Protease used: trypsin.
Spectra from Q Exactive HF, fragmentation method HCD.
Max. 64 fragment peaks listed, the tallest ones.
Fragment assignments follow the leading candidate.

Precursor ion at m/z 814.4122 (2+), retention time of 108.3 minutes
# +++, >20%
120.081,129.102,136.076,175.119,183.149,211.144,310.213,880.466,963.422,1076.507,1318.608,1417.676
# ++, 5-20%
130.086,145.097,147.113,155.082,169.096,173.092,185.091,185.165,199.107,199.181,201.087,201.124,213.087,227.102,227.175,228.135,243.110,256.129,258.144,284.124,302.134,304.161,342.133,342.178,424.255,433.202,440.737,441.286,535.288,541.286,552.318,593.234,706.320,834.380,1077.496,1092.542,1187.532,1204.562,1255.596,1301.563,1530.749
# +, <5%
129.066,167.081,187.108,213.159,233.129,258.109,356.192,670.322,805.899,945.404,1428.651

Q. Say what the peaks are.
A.
ion	m/z
y1	175.119
a2	183.149
LV-CO internal	185.165
b2	211.144
LV internal	213.159
NQ internal	243.110
EQ internal	258.109
y2	304.161
b3	310.213
VNQ internal	342.178
NQI internal	356.192
b4	424.255
y3	433.202
b5-NH3	535.288
b5	552.318
y4	593.234
y5	706.320
parent-NH3++	805.899
y6	834.380
y7-H2O	945.404
y7	963.422
y8	1076.507
y9-NH3	1187.532
y9	1204.562
y10	1318.608
y11	1417.676
y12	1530.749

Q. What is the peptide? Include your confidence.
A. PLVNQIEQIC[+57.0215]EER 0.99

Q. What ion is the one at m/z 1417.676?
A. m/z 1417.676: y11, the last 11 residues (VNQIEQICEER), charge 1+.

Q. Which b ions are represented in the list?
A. b2, b3, b4 and b5.

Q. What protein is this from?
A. Paired amphipathic helix protein sin-3 (sin-3, A5JYW9, Caenorhabditis elegans), residues 998 to 1010.